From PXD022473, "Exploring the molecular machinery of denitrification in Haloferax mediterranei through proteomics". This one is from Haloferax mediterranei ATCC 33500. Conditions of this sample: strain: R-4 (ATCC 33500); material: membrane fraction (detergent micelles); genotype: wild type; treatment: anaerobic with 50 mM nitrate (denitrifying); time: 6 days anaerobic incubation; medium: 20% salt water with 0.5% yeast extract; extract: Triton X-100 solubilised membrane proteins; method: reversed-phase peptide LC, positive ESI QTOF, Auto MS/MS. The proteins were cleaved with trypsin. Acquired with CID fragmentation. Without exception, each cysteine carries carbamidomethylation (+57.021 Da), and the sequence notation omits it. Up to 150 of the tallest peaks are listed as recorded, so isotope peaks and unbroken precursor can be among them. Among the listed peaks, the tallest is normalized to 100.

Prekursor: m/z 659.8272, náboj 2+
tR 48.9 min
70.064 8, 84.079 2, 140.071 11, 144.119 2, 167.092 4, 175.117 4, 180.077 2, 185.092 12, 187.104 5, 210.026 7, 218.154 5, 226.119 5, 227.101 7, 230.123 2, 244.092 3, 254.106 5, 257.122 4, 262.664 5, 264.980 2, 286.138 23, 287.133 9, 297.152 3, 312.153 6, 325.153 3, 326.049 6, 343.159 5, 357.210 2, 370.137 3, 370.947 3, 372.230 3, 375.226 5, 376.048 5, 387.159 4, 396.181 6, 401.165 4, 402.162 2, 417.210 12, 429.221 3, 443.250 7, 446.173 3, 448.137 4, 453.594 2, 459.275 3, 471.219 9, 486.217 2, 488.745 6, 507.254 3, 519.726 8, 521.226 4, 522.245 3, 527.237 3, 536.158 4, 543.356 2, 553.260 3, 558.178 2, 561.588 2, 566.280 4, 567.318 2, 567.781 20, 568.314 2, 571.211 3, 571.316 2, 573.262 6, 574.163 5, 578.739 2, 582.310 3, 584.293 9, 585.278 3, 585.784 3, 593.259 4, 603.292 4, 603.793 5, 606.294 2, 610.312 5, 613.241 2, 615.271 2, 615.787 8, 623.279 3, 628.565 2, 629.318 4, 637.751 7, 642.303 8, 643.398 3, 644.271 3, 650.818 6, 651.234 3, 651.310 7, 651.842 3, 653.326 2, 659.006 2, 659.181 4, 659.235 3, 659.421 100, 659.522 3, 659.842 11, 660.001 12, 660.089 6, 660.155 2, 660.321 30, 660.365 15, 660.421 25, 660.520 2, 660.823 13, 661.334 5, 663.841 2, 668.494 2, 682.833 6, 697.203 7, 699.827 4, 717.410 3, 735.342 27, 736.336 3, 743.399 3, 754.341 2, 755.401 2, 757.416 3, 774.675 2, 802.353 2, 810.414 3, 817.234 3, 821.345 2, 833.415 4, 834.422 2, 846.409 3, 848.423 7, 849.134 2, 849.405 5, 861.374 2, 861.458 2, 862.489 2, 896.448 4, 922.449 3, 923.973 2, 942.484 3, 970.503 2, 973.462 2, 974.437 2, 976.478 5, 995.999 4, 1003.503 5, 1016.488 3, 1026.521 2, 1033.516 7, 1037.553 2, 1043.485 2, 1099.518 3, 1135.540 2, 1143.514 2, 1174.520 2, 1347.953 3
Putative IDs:
  (ac)-AATGQIEM(ox)LGNR [0.99]
Modified residues: acetylation on the N-terminus and oxidation on M8
Chemical formula: C53H91N17O20S
Mass error: +3.9 ppm
Matched intensity: 22%
Bonds covered: 10 of 11
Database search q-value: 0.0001
Taxon: Haloferax mediterranei
Labelled peaks: 735.342 y6, 286.138 b3, 567.781 y10²⁺, 185.092 b2, 287.133 int(TGQ), 584.293 b6, 471.219 b5, 651.310 precursor-NH3²⁺, 848.423 y7, 1033.516 y9, 488.745 y8²⁺, 650.818 precursor-H2O²⁺, 976.478 y8, 603.793 y11²⁺ 13C, 343.159 b4, 175.117 y1, 603.292 y11²⁺, 566.280 b6-H2O, 325.153 b4-H2O, 1016.488 y9-NH3, 459.275 y4, 606.294 y5, 973.462 b9